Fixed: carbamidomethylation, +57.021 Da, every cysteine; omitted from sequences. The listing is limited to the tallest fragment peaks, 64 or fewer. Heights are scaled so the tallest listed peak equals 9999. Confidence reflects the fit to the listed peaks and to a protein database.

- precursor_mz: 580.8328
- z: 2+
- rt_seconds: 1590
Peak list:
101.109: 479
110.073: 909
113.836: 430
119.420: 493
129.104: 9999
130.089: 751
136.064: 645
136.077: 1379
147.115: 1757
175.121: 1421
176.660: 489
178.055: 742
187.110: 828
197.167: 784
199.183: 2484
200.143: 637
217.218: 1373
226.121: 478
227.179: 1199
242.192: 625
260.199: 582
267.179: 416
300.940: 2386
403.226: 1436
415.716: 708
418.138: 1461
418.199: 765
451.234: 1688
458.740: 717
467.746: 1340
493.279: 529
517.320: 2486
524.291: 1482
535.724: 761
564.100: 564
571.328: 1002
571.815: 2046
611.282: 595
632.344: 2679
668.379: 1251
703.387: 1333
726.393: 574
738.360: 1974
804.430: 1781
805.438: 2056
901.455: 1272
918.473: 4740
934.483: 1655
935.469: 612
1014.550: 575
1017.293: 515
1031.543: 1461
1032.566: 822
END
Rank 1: IIEHAEHALK
Estimated confidence: 99%
Molecular formula: C52H85N15O15
Theoretical neutral mass: 1159.6350 Da
Share of listed intensity explained: 46%
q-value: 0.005
From protein: PRD domain-containing protein (RAK27_14310, A0AAW9K9I7)
Protein's organism: Carnobacterium maltaromaticum
Order not shown by the fragments: A5-H7
Fragment matches:
ion	m/z
y1 +K	147.12
y2 +L	260.20
y6	668.38
y7 +H	805.44
y7^2	403.23
y8 +E	934.48
y8^2	467.75
y9^2 +I	524.29
b2 +II	227.18
b4 +EH	493.28
b7^2 +AEH	415.72
b8 +A	901.46
b8^2	451.23
b9 +L	1014.55
y1-H2O	129.10
y1-NH3	130.09
y8-H2O^2	458.74
a2	199.18
immonium K	101.11
immonium H	110.07

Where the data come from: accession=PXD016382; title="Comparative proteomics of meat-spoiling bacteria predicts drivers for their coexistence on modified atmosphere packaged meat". The sample: material: bacterial cells; medium: meat simulation medium; time: exponential growth phase. Proteins were digested with trypsin. For these measurements the instrument was Q Exactive HF-X and fragmentation was done by HCD.